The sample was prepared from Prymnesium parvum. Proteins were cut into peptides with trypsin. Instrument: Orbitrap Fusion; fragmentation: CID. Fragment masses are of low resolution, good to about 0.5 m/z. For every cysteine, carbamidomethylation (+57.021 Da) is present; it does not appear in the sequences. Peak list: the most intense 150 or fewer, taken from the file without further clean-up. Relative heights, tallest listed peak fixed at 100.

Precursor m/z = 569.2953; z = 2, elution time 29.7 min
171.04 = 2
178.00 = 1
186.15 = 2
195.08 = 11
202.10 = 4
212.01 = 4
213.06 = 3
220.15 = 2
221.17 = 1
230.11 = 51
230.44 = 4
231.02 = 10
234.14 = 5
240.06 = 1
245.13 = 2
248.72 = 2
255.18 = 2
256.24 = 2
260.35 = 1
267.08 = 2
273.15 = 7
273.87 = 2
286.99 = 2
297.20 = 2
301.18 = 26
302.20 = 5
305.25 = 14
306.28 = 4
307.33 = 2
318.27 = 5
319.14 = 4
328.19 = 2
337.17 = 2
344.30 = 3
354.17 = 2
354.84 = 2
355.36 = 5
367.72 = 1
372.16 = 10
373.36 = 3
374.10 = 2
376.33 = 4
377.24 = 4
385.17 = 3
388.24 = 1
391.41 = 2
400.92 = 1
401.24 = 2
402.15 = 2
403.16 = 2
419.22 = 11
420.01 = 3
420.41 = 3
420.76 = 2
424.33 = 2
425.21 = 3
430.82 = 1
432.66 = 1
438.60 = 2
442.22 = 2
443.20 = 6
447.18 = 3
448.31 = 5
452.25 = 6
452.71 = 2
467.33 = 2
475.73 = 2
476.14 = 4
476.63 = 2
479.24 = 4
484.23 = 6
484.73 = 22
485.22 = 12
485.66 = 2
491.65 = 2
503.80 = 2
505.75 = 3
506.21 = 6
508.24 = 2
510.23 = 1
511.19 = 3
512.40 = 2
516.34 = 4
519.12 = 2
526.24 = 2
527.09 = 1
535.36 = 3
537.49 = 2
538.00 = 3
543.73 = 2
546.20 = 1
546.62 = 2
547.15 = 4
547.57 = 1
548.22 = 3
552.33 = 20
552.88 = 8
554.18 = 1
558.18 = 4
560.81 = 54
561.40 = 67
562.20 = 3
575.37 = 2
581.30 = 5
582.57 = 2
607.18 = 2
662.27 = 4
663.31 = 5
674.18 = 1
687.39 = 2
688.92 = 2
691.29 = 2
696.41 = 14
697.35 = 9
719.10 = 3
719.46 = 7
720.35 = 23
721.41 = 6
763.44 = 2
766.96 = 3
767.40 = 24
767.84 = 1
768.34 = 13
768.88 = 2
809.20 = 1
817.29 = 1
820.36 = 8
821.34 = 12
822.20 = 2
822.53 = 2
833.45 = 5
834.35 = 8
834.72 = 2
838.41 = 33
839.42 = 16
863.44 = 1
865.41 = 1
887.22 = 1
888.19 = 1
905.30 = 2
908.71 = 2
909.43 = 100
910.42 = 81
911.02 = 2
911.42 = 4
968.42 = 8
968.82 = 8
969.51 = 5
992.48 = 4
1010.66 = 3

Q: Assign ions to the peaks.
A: 305.25: y3 +GTK, 376.33: y4 +A, 447.18: y5 +A, 662.27: y7 +SQ, 719.46: y8 +G, 820.36: y9 +T, 484.73: y10++ +F, 171.04: b2 +VA, 318.27: b3 +F, 419.22: b4 +T, 476.14: b5 +G, 833.45: b9, 230.11: y2-H2O, 301.18: b3-NH3, 401.24: b4-H2O, 448.31: a5

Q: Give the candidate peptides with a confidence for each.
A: VAFTGSQAAGTK, 0.99

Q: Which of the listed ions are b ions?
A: b2, b3, b4, b5 and b9.